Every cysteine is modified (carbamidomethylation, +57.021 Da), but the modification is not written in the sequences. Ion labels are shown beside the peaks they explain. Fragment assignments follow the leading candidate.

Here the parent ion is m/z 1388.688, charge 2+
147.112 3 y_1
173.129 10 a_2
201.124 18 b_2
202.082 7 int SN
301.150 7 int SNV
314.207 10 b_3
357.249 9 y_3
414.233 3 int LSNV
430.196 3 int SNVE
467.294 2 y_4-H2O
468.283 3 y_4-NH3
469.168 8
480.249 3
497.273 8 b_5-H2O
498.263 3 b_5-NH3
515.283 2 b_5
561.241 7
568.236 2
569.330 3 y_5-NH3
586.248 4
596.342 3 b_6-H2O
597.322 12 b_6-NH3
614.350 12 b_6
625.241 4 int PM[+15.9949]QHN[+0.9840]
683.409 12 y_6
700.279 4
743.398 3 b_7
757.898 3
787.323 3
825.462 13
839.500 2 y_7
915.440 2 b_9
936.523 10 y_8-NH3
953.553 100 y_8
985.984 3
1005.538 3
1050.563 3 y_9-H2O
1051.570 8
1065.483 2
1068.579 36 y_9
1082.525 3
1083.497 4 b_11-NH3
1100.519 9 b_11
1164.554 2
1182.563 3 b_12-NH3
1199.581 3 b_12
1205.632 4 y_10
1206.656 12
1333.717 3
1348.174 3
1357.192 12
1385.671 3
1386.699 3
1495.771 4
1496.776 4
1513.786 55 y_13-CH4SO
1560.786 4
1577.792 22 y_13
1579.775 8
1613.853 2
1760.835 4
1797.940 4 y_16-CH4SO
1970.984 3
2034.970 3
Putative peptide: SLLSNVEGDNAVPM[+15.9949]QHN[+0.9840]NRPTQPLK 0.98
Share of listed intensity explained: 74%
From protein: Carbonic anhydrase 1 (CA1, P00915)
Location: 229-253
Order not fixed by the main ion series: S1-L2, S4-N5, G8-D9, N10-A11, P13-Q15, P20-Q22, P23-L24

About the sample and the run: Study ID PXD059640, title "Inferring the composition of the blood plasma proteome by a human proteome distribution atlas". The sample is from Homo sapiens. Digestion enzyme: trypsin. Recorded with HCD fragmentation (instrument: Q Exactive).